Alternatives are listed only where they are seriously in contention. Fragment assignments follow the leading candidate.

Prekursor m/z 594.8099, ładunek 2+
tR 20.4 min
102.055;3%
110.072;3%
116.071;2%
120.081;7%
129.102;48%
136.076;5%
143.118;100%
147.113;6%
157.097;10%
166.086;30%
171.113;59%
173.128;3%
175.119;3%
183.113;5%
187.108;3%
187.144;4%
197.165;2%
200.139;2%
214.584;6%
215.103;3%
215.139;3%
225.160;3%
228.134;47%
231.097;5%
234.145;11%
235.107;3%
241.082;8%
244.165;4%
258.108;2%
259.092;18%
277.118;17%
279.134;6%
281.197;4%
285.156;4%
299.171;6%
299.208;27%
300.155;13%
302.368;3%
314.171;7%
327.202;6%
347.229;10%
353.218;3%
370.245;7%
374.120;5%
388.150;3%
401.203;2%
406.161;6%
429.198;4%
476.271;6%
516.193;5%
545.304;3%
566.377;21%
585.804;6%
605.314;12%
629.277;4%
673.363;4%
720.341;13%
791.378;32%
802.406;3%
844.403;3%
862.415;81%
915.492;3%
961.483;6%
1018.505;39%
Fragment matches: y1 = 147.113; y2 = 234.145; y3 = 347.229; y4 = 476.271; y5 = 605.314; y6 = 720.341; y7 = 791.378; y8 = 862.415; y9 = 961.483; y10 = 1018.505; b2 = 171.113; b3 = 228.134; b4 = 327.202; y1-H2O = 129.102; y8-H2O = 844.403; a2 = 143.118; a3 = 200.139; a4 = 299.208; prec-H2O²⁺ = 585.804; int(GV) = 157.097; int(EE-CO) = 231.097; int(EE-H2O) = 241.082; int(AAD) = 258.108; int(EE) = 259.092; int(GVAA) = 299.171; int(DEE) = 374.120; imm. E = 102.055
Best match: GIGVAADEELSK (99%)
Molecular formula: C50H85N13O20; Calculated mass: 1187.6034 Da; Error: +1.6 ppm; Share of listed intensity explained: 73%; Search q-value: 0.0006; Observed mass: 1187.605 Da; Order taken from the database: G1-I2

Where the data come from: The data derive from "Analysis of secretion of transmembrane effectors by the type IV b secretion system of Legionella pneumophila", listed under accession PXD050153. The sample is from Legionella pneumophila. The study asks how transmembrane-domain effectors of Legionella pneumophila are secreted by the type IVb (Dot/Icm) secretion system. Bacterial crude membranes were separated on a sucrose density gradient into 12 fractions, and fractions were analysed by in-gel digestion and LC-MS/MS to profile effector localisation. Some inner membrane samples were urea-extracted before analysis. The digest was prepared with trypsin. Run on Q Exactive, fragmented with HCD.